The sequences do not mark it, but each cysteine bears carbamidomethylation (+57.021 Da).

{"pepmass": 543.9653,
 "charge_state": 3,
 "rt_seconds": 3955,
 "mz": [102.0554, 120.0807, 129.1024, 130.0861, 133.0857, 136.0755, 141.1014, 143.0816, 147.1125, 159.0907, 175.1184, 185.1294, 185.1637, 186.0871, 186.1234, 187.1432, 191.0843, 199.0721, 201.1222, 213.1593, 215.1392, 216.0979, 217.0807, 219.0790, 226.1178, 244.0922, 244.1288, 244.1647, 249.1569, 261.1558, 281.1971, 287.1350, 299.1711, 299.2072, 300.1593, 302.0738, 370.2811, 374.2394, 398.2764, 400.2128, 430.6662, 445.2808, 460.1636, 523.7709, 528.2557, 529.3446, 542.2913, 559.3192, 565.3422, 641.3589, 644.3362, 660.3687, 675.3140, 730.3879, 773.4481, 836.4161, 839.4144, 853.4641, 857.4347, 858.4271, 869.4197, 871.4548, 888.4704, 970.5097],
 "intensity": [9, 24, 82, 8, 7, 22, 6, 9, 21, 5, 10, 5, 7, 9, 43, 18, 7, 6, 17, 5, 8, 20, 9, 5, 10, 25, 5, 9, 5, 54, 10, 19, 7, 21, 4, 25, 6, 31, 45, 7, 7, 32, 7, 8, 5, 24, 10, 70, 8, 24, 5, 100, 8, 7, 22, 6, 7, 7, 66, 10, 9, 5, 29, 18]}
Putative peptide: GKLVNETDLTNALNK (confidence 0.99)
Molecular formula: C69H120N20O25; Calculated monoisotopic mass: 1628.8733 Da; Source protein: Hydroxyacid dehydrogenase (BSQ49_11500, A0A3Q8CEN8); Taxon: Liquorilactobacillus hordei; Neutral mass: 1628.874 Da; Residues the ladder does not order: G1-K2, N5-E6
Labelled peaks:
* 147.11 = y1
* 261.16 = y2
* 374.24 = y3
* 445.28 = y4
* 559.32 = y5
* 660.37 = y6
* 773.45 = y7
* 888.47 = y8
* 186.12 = b2
* 299.21 = b3
* 398.28 = b4
* 641.36 = b6
* 857.43 = b8
* 970.51 = b9
* 129.10 = y1-H2O
* 130.09 = y1-NH3
* 244.13 = y2-NH3
* 542.29 = y5-NH3
* 871.45 = y8-NH3
* 281.20 = b3-H2O
* 141.10 = b3-H2O 2+
* 839.41 = b8-H2O
* 370.28 = a4
* 185.13 = int(AL)
* 185.16 = int(LV-CO)
* 186.09 = int(NA)
* 187.14 = int(LT-CO)
* 199.07 = int(TD-H2O)
* 213.16 = int(LV)
* 215.14 = int(LT)
* 216.10 = int(TN)
* 217.08 = int(TD)
* 244.09 = int(NE)
* 287.14 = int(TNA)
* 299.17 = int(NAL)
* 460.16 = int(NETD)
* 102.06 = imm(E)

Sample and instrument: Sample conditions: organism: Liquorilactobacillus hordei; strain: TMW 1.1822; material: whole culture cells; treatment: none (single culture); time: 10 hour; medium: water kefir medium. Digested with trypsin. Peptides were fragmented with HCD and the spectra were recorded on Q Exactive HF.